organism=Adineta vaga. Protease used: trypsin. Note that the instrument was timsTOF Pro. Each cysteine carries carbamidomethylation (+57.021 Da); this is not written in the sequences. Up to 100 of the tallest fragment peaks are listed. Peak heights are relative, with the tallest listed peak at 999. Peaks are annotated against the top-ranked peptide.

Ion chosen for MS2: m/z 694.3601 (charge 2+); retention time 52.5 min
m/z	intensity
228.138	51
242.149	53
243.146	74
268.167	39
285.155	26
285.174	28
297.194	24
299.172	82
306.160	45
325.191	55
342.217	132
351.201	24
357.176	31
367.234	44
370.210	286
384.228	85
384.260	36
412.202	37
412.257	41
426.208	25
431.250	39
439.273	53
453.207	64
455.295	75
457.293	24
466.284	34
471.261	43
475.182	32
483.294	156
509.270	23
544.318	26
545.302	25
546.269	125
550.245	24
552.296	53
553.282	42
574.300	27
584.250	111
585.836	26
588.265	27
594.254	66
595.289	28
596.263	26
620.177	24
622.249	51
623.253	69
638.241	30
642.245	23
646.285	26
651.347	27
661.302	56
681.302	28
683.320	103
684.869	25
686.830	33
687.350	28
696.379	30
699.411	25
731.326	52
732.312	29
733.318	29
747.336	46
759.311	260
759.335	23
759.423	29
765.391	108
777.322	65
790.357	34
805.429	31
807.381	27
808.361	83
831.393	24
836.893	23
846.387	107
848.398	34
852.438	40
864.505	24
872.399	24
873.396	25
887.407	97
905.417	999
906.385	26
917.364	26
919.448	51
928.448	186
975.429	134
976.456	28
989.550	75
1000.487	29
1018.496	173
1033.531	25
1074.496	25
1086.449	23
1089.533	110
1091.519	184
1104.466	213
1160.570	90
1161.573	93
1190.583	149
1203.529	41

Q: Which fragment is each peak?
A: 546.269 is y4 | 661.302 is y5 | 808.361 is y6 | 905.417 is y7 | 453.207 is y7^2+ | 1018.496 is y8 | 1089.533 is y9 | 1160.570 is y10 | 228.138 is b3 | 299.172 is b4 | 370.210 is b5 | 483.294 is b6 | 790.357 is y6-H2O | 887.407 is y7-H2O | 1000.487 is y8-H2O | 342.217 is a5 | 242.149 is internal-AVA | 475.182 is internal-PFDD | 622.249 is internal-PFDDF | 759.311 is internal-PFDDFH | 1161.573 is y10 13C

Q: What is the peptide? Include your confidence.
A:
1) GAVAAIPFDDFHK - near certain
Likely also present: NAVEEYVYDMR (2+, m/z 694.81): 285.155 is b3 | 306.160 is y2 | 584.250 is y4 | 683.320 is y5 | 846.387 is y6 | 975.429 is y7 | 1104.466 is y8